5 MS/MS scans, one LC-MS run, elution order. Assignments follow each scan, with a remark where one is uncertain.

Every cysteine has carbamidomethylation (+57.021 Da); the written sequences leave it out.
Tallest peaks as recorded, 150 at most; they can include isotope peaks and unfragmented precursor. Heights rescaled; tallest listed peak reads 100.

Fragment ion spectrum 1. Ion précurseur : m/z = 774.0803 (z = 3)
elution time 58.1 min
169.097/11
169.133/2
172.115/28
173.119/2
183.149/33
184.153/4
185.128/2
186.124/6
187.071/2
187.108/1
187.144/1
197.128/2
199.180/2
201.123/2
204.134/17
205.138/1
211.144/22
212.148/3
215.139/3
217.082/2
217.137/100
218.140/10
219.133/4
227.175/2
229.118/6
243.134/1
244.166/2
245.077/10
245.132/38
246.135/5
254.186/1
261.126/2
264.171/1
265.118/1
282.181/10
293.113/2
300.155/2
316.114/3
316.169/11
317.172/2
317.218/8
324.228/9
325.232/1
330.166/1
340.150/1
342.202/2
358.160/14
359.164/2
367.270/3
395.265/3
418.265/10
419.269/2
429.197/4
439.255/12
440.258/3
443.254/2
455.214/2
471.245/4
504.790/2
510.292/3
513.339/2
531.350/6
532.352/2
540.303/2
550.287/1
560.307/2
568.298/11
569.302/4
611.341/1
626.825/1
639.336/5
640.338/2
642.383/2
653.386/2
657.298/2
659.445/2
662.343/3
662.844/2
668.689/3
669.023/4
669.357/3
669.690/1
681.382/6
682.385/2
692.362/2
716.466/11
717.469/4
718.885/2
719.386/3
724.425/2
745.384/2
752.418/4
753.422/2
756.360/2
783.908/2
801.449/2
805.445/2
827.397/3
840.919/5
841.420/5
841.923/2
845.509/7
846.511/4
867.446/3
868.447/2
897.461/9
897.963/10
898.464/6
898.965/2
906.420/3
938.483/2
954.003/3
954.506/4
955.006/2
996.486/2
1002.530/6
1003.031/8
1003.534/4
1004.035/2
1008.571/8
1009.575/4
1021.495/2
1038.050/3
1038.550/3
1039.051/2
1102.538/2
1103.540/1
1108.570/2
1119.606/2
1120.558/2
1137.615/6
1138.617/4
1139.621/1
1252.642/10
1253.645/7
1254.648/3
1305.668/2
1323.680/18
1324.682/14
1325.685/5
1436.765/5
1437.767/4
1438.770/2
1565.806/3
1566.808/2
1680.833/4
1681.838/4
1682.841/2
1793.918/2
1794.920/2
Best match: MIAPILDEIADEYEGKLTIGK with an M+1 precursor, 0.99
Chemical formula: C104H171N23O34S; Calculated mass: 2318.2080 Da; Intensity explained: 86%; Backbone bonds with an ion: 18 of 20
Peak identities: 169.097 [AP internal]; 183.149 [PI-CO internal]; 184.153 [PI-CO internal M+1]; 185.128 [IA internal]; 186.124 [y2-H2O]; 187.071 [AD internal]; 187.108 [y2-NH3]; 187.144 [LT-CO internal]; 197.128 [LT-H2O internal]; 199.180 [IL-CO internal]; 201.123 [y4-NH3(2+)]; 204.134 [y2]; 205.138 [y2 M+1]; 211.144 [PI internal]; 212.148 [PI internal M+1]; 215.139 [LT internal]; 217.082 [DE-CO internal]; 217.137 [a2]; 218.140 [a2 M+1]; 227.175 [IL internal]; 229.118 [LD internal]; 243.134 [EI internal]; 245.077 [DE internal]; 245.132 [b2]; 246.135 [b2 M+1]; 265.118 [EY-CO internal]; 282.181 [IAP internal]; 293.113 [EY internal]; 300.155 [IAD internal]; 316.114 [ADE internal]; 316.169 [b3]; 317.172 [b3 M+1]; 317.218 [y3]; 324.228 [PIL internal]; 325.232 [PIL internal M+1]; 340.150 [LDE-H2O internal]; 342.202 [ILD internal]; 358.160 [LDE internal]; 359.164 [LDE internal M+1]; 395.265 [IAPI internal]; 418.265 [y4]; 419.269 [y4 M+1]; 429.197 [DEIA internal]; 439.255 [PILD internal]; 440.258 [PILD internal M+1]; 471.245 [ILDE internal]; 504.790 [y9(2+)]; 513.339 [y5-H2O]; 531.350 [y5]; 532.352 [y5 M+1]; 560.307 [y10-H2O(2+)]; 568.298 [PILDE internal]; 569.302 [PILDE internal M+1]; 626.825 [y11(2+)]; 659.445 [y6]; 662.343 [y12(2+)]; 662.844 [y12(2+) M+1]; 668.689 [y18(3+)]; 669.023 [y18(3+) M+1]; 669.357 [y18(3+) M+2]; 669.690 [y18(3+) M+3]; 681.382 [PILDEI internal]; 682.385 [PILDEI internal M+1]; 716.466 [y7]; 717.469 [y7 M+1]; 718.885 [y13(2+)]; 719.386 [y13(2+) M+1]; 840.919 [y15(2+)]; 841.420 [y15(2+) M+1]; 841.923 [y15(2+) M+2]; 845.509 [y8]; 846.511 [y8 M+1]; 897.461 [y16(2+)]; 897.963 [y16(2+) M+1]; 898.464 [y16(2+) M+2]; 898.965 [y16(2+) M+3]; 954.003 [y17(2+)]; 954.506 [y17(2+) M+1]; 955.006 [y17(2+) M+2]; 1002.530 [y18(2+)]; 1003.031 [y18(2+) M+1]; 1003.534 [y18(2+) M+2]; 1004.035 [y18(2+) M+3]; 1008.571 [y9]; 1009.575 [y9 M+1]; 1038.050 [y19(2+)]; 1038.550 [y19(2+) M+1]; 1039.051 [y19(2+) M+2]; 1119.606 [y10-H2O]; 1137.615 [y10]; 1138.617 [y10 M+1]; 1139.621 [y10 M+2]; 1252.642 [y11]; 1253.645 [y11 M+1]; 1254.648 [y11 M+2]; 1305.668 [y12-H2O]; 1323.680 [y12]; 1324.682 [y12 M+1]; 1325.685 [y12 M+2]; 1436.765 [y13]; 1437.767 [y13 M+1]; 1438.770 [y13 M+2]; 1565.806 [y14]; 1566.808 [y14 M+1]; 1680.833 [y15]; 1681.838 [y15 M+1]; 1682.841 [y15 M+2]; 1793.918 [y16]; 1794.920 [y16 M+1]

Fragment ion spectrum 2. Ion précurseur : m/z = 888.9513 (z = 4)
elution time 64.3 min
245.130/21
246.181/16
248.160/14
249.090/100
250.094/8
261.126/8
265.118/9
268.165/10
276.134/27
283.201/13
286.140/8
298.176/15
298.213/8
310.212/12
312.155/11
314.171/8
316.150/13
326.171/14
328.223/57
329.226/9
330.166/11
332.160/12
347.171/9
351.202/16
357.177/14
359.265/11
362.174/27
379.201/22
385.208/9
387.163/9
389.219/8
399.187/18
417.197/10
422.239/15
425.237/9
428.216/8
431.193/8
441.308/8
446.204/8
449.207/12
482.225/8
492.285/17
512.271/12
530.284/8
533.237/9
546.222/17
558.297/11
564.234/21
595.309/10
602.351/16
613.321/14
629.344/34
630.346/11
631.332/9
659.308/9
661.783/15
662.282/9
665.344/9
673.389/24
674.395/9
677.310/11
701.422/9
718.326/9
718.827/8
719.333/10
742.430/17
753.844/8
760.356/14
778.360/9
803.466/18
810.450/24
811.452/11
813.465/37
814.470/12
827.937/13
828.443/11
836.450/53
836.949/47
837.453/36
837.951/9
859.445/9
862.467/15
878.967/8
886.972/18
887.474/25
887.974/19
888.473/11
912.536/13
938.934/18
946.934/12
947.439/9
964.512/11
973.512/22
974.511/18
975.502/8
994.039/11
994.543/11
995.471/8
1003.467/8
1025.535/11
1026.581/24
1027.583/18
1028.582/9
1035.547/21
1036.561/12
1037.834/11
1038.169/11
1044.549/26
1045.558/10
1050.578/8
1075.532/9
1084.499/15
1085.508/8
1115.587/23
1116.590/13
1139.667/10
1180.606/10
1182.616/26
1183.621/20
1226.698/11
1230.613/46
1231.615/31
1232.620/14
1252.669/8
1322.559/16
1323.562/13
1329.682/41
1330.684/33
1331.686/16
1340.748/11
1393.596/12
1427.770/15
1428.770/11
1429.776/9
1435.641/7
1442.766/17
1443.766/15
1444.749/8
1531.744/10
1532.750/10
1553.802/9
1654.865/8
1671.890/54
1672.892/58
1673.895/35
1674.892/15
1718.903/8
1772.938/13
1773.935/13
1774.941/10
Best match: TLIIAEAGVNHN(deam)GDENLAFQLVDAAYHAGADIVK with an M+2 precursor, 0.60; alternatively TLIIAEAGVNHNGDEN(deam)LAFQLVDAAYHAGADIVK with an M+2 precursor, 0.15; alternatively TLIIAEAGVN(deam)HNGDENLAFQLVDAAYHAGADIVK with an M+2 precursor, 0.10
Peak identities for the first candidate: 246.181 [y2]; 286.140 [VDA internal]; 298.213 [IIA internal]; 310.212 [b3-H2O]; 314.171 [IAE internal]; 328.223 [b3]; 329.226 [b3 M+1]; 347.171 [AFQ internal]; 357.177 [ENL internal]; 359.265 [y3]; 385.208 [IAEA internal]; 389.219 [FQL internal]; 428.216 [ENLA internal]; 441.308 [b4]; 558.297 [y11(2+)]; 602.351 [y6]; 665.344 [y13(2+)]; 673.389 [y7]; 674.395 [y7 M+1]; 810.450 [y8]; 811.452 [y8 M+1]; 859.445 [y16(2+)]; 973.512 [y9]; 974.511 [y9 M+1]; 1044.549 [y10]; 1045.558 [y10 M+1]; 1115.587 [y11]; 1116.590 [y11 M+1]; 1230.613 [y12]; 1231.615 [y12 M+1]; 1232.620 [y12 M+2]; 1329.682 [y13]; 1330.684 [y13 M+1]; 1331.686 [y13 M+2]; 1442.766 [y14]; 1443.766 [y14 M+1]; 1553.802 [y15-NH3]

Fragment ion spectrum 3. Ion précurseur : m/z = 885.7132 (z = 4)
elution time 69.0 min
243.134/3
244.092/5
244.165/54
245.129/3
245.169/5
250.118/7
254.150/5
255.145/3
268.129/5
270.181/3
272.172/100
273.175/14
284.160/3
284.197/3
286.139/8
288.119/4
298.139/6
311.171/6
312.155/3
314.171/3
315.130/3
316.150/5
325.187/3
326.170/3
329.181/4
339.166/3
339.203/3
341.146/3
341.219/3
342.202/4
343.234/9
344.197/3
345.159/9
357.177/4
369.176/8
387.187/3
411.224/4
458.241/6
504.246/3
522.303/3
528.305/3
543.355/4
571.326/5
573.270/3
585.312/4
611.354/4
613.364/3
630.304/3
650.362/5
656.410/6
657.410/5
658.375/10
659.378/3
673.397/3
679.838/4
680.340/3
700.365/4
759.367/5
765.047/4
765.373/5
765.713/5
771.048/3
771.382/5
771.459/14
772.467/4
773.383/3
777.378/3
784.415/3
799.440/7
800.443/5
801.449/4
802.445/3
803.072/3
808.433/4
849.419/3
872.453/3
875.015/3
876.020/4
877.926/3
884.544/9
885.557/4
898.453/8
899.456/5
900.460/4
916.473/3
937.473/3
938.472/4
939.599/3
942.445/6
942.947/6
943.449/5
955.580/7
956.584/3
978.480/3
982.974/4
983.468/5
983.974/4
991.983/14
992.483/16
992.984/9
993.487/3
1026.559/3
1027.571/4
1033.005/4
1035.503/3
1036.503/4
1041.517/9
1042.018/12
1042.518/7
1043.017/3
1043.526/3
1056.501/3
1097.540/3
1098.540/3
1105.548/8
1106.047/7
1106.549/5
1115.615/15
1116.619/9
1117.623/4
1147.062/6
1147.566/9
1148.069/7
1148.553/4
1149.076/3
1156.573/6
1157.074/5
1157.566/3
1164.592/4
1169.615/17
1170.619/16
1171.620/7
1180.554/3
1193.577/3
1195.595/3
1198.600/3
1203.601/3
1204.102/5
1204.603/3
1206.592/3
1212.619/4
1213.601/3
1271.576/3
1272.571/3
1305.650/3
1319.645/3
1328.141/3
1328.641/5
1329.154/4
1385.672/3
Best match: VGETYNIGGHNEKQNLEVVQTICAILDSLVPK with an M+1 precursor, 0.99
Chemical formula: C154H252N42O51S; Calculated mass: 3537.8137 Da; Intensity explained: 48%; Backbone bonds with an ion: 18 of 31
Peak identities: 244.165 [y2]; 245.169 [y2 M+1]; 268.129 [b3-H2O]; 286.139 [b3]; 288.119 [GET internal]; 298.139 [LDS-H2O internal]; 311.171 [VQT-H2O internal]; 316.150 [LDS internal]; 329.181 [VQT internal]; 339.166 [NLE-H2O internal]; 342.202 [LEV internal]; 343.234 [y3]; 345.159 [ICA internal]; 357.177 [NLE internal]; 369.176 [b4-H2O]; 387.187 [b4]; 458.241 [ICAI internal]; 543.355 [y5]; 658.375 [y6]; 659.378 [y6 M+1]; 759.367 [b7-H2O]; 771.048 [b21(3+)]; 771.382 [b21(3+) M+1]; 771.459 [y7]; 772.467 [y7 M+1]; 777.378 [b7]; 877.926 [b16(2+)]; 942.445 [b17(2+)]; 942.947 [b17(2+) M+1]; 943.449 [b17(2+) M+2]; 955.580 [y9]; 956.584 [y9 M+1]; 982.974 [b18-H2O(2+)]; 983.468 [b18-H2O(2+) M+1]; 983.974 [b18-H2O(2+) M+2]; 991.983 [b18(2+)]; 992.483 [b18(2+) M+1]; 992.984 [b18(2+) M+2]; 993.487 [b18(2+) M+3]; 1033.005 [b19-NH3(2+)]; 1041.517 [b19(2+)]; 1042.018 [b19(2+) M+1]; 1042.518 [b19(2+) M+2]; 1043.017 [b19(2+) M+3]; 1105.548 [b20(2+)]; 1106.047 [b20(2+) M+1]; 1106.549 [b20(2+) M+2]; 1115.615 [y10]; 1116.619 [y10 M+1]; 1117.623 [y10 M+2]; 1147.062 [b21-H2O(2+)]; 1147.566 [b21-H2O(2+) M+1]; 1148.069 [b21-H2O(2+) M+2]; 1203.601 [b22-H2O(2+)]; 1204.102 [b22-H2O(2+) M+1]; 1204.603 [b22-H2O(2+) M+2]; 1212.619 [b22(2+)]; 1271.576 [b12]; 1272.571 [b12 M+1]; 1319.645 [b24-NH3(2+)]; 1328.141 [b24(2+)]; 1328.641 [b24(2+) M+1]; 1329.154 [b24(2+) M+2]

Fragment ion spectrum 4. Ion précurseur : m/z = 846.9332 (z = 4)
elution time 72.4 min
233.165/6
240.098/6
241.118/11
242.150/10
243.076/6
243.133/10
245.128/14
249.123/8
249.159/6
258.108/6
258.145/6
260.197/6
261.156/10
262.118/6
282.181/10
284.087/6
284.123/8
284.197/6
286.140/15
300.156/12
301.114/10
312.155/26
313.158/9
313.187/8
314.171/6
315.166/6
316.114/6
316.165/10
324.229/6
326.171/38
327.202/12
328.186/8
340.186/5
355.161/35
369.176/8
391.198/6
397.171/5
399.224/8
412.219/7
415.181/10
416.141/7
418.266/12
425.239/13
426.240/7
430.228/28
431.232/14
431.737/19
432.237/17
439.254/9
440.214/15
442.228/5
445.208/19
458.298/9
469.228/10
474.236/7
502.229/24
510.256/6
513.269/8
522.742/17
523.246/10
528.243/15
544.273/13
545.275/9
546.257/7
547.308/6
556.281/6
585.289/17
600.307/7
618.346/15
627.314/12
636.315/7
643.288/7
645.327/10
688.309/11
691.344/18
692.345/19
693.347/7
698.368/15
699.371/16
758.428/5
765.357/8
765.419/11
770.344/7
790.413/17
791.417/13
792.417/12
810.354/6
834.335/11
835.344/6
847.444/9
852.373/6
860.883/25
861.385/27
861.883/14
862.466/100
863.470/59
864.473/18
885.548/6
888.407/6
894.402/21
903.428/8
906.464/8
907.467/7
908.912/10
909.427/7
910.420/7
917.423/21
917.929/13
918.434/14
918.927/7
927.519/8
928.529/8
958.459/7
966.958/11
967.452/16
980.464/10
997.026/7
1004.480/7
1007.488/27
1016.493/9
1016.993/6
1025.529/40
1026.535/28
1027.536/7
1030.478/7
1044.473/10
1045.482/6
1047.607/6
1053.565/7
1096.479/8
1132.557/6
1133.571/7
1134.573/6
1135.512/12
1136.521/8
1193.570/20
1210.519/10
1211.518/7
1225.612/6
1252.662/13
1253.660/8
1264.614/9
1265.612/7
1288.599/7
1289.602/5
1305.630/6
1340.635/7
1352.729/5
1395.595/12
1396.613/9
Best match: GQDDGIMEQHGINPIDIVVVNLYPFAETVAK with an M+2 precursor, 0.90
Chemical formula: C151H236N38O48S; Calculated mass: 3381.6915 Da; Intensity explained: 44%; Backbone bonds with an ion: 14 of 30
Peak identities: 284.087 [b3-NH3]; 286.140 [DGI internal]; 301.114 [b3]; 313.187 [VVN internal]; 316.165 [PFA internal]; 326.171 [PID internal]; 327.202 [VNL internal]; 328.186 [DIV internal]; 391.198 [NLY internal]; 416.141 [b4]; 418.266 [y4]; 431.737 [y8(2+)]; 432.237 [y8(2+) M+1]; 439.254 [PIDI internal]; 440.214 [NPID internal]; 445.208 [PFAE internal]; 502.229 [IMEQ internal]; 513.269 [y9(2+)]; 546.257 [PFAET internal]; 547.308 [y5]; 618.346 [y6]; 645.327 [PFAETV internal]; 765.419 [y7]; 852.373 [b16-NH3(2+)]; 860.883 [b16(2+)]; 861.385 [b16(2+) M+1]; 861.883 [b16(2+) M+2]; 862.466 [y8]; 863.470 [y8 M+1]; 864.473 [y8 M+2]; 908.912 [b17-NH3(2+)]; 917.423 [b17(2+)]; 917.929 [b17(2+) M+1]; 918.434 [b17(2+) M+2]; 918.927 [b17(2+) M+3]; 966.958 [b18(2+)]; 967.452 [b18(2+) M+1]; 1007.488 [b19-H2O(2+)]; 1016.493 [b19(2+)]; 1016.993 [b19(2+) M+1]; 1025.529 [y9]; 1026.535 [y9 M+1]; 1027.536 [y9 M+2]; 1252.662 [y11]; 1253.660 [y11 M+1]; 1395.595 [b13]

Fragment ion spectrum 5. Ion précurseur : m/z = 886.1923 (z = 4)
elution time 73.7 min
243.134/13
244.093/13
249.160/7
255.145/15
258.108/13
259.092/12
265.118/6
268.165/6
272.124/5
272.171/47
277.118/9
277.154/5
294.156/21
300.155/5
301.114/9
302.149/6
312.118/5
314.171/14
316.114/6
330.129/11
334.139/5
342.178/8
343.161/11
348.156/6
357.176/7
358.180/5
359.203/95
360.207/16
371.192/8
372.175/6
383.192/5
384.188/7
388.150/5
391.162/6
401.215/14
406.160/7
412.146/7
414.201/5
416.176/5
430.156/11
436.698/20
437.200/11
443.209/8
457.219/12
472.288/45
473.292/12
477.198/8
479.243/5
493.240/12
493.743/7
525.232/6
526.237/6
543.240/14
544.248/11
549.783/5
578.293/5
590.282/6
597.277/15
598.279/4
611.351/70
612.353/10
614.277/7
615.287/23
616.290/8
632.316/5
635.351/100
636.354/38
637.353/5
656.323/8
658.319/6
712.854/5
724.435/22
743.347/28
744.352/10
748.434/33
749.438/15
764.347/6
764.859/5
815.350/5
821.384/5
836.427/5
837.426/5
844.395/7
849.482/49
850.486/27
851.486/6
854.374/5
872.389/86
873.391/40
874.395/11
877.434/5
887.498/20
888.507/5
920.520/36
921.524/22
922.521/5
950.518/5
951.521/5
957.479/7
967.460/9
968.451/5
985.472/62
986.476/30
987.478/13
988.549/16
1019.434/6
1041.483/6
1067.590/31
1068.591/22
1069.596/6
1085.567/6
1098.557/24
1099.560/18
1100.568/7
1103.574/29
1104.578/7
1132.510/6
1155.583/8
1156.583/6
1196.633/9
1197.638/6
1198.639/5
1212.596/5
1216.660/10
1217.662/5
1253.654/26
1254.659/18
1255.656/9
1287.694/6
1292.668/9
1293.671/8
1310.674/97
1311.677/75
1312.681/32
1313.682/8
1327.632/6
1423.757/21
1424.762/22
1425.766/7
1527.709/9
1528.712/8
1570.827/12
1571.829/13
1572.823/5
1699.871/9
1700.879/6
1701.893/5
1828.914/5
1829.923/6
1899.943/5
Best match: GHVYSAQELLGGDAELAEEFIGGEFATLYLSPR with an M+2 precursor, 0.99
Chemical formula: C160H239N39O52; Calculated mass: 3538.7256 Da; Intensity explained: 80%; Backbone bonds with an ion: 27 of 32
Peak identities: 243.134 [EL internal]; 244.093 [GDA internal]; 249.160 [LY-CO internal]; 255.145 [y2-NH3]; 258.108 [QE internal]; 259.092 [EE internal]; 272.171 [y2]; 277.118 [EF internal]; 277.154 [LY internal]; 294.156 [b3]; 301.114 [GGDA internal]; 312.118 [AEE-H2O internal]; 314.171 [AEL internal]; 316.114 [DAE internal]; 330.129 [AEE internal]; 334.139 [GEF internal]; 342.178 [y3-NH3]; 343.161 [LGGD internal]; 348.156 [EFA internal]; 357.176 [IGGE internal]; 359.203 [y3]; 360.207 [y3 M+1]; 371.192 [QEL internal]; 372.175 [b7(2+)]; 388.150 [EEF-H2O internal]; 391.162 [GGEF internal]; 406.160 [EEF internal]; 416.176 [SAQE internal]; 436.698 [b8(2+)]; 437.200 [b8(2+) M+1]; 457.219 [b4]; 472.288 [y4]; 473.292 [y4 M+1]; 477.198 [AEEF internal]; 493.240 [b9(2+)]; 493.743 [b9(2+) M+1]; 549.783 [b10(2+)]; 578.293 [b11(2+)]; 597.277 [b6-H2O]; 598.279 [b6-H2O M+1]; 615.287 [b6]; 616.290 [b6 M+1]; 635.351 [y5]; 636.354 [y5 M+1]; 637.353 [y5 M+2]; 743.347 [b7]; 744.352 [b7 M+1]; 748.434 [y6]; 749.438 [y6 M+1]; 844.395 [a8]; 849.482 [y7]; 850.486 [y7 M+1]; 851.486 [y7 M+2]; 854.374 [b8-H2O]; 872.389 [b8]; 873.391 [b8 M+1]; 874.395 [b8 M+2]; 920.520 [y8]; 921.524 [y8 M+1]; 922.521 [y8 M+2]; 957.479 [a9]; 967.460 [b9-H2O]; 968.451 [b9-NH3]; 985.472 [b9]; 986.476 [b9 M+1]; 987.478 [b9 M+2]; 1067.590 [y9]; 1068.591 [y9 M+1]; 1069.596 [y9 M+2]; 1098.557 [b10]; 1099.560 [b10 M+1]; 1100.568 [b10 M+2]; 1155.583 [b11]; 1156.583 [b11 M+1]; 1196.633 [y10]; 1197.638 [y10 M+1]; 1198.639 [y10 M+2]; 1212.596 [b12]; 1253.654 [y11]; 1254.659 [y11 M+1]; 1255.656 [y11 M+2]; 1292.668 [y12-H2O]; 1293.671 [y12-H2O M+1]; 1310.674 [y12]; 1311.677 [y12 M+1]; 1312.681 [y12 M+2]; 1313.682 [y12 M+3]; 1327.632 [b13]; 1423.757 [y13]; 1424.762 [y13 M+1]; 1425.766 [y13 M+2]; 1527.709 [b15]; 1528.712 [b15 M+1]; 1570.827 [y14]; 1571.829 [y14 M+1]; 1572.823 [y14 M+2]; 1699.871 [y15]; 1700.879 [y15 M+1]; 1701.893 [y15 M+2]; 1828.914 [y16]; 1829.923 [y16 M+1]; 1899.943 [y17]

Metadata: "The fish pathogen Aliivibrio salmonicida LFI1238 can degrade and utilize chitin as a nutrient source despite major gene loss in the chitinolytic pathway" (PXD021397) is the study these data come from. The analysed material came from Aliivibrio salmonicida LFI1238. Sample details: strain: LFI1238; medium: minimal medium with 1% beta-chitin as sole carbon source; time: mid-exponential phase. For digestion, trypsin was used. Instrument: Q Exactive (fragmentation by HCD).